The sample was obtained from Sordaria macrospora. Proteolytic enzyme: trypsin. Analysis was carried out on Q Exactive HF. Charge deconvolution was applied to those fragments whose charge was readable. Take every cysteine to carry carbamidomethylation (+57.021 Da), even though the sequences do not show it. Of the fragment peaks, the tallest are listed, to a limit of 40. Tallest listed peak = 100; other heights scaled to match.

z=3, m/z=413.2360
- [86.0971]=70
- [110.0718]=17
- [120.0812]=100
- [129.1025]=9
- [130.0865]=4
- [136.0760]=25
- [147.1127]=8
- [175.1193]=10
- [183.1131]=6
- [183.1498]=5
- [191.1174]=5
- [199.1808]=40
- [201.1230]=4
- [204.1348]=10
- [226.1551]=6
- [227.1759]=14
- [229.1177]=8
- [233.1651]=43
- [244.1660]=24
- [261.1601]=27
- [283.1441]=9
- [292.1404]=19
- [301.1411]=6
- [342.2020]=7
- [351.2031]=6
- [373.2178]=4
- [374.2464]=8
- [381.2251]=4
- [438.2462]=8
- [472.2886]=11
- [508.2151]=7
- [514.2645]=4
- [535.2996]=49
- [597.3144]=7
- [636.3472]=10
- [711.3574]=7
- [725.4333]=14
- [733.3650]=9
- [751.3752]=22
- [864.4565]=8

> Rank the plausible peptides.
{"FLLIDTPGHPK": "99%"}

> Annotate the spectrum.
120.0812: imm F | 86.0971: imm L/I | 535.2996: y5 | 233.1651: a2 | 199.1808: int LL-CO | 261.1601: b2 | 244.1660: y2 | 751.3752: y7 | 292.1404: int PGH | 110.0718: imm H | 227.1759: int LL | 636.3472: y6 | 129.1025: y1-H2O | 733.3650: y7-H2O | 229.1177: int ID | 374.2464: b3 | 438.2462: y4 | 864.4565: y8 | 147.1127: y1 | 342.2020: int LID | 226.1551: y2-H2O | 191.1174: y3²⁺ | 381.2251: y3 | 201.1230: int ID-CO | 130.0865: y1-NH3

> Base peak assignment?
Peak m/z 120.0812 -> imm F: the immonium ion of phenylalanine.

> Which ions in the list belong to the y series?
y1, y2, y3, y4, y5, y6, y7 and y8.

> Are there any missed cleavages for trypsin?
No missed sites.